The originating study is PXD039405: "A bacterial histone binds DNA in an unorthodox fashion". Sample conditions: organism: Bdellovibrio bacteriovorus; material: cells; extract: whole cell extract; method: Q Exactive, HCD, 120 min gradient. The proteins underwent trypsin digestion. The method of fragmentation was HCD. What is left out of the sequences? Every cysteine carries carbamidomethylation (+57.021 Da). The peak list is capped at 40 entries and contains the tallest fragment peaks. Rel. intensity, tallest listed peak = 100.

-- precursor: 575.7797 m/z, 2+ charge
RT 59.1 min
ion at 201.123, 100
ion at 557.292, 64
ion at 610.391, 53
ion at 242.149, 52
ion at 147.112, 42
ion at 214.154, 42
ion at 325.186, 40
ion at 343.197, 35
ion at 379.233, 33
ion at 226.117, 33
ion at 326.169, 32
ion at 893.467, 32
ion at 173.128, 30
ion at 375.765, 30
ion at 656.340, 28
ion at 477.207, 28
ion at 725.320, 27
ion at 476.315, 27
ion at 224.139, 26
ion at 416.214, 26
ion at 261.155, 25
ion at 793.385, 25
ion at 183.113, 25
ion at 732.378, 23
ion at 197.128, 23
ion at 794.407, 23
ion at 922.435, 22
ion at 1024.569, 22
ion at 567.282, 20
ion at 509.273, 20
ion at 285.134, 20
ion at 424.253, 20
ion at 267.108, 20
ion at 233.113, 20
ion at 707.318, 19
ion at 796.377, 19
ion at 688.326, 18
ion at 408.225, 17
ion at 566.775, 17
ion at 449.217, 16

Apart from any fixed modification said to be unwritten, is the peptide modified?
No, none to report.

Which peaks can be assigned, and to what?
[(201.123, "a2+"), (147.112, "y1+"), (656.340, "y5+"), (477.207, "b4-H2O+"), (725.320, "b6-H2O+"), (261.155, "y2+"), (793.385, "y6+"), (922.435, "y7+"), (567.282, "precursor-H2O++ isotope"), (509.273, "y4+"), (408.225, "y3+"), (566.775, "precursor-H2O++")]

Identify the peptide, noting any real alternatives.
#1 EVEHFTFNK (99%)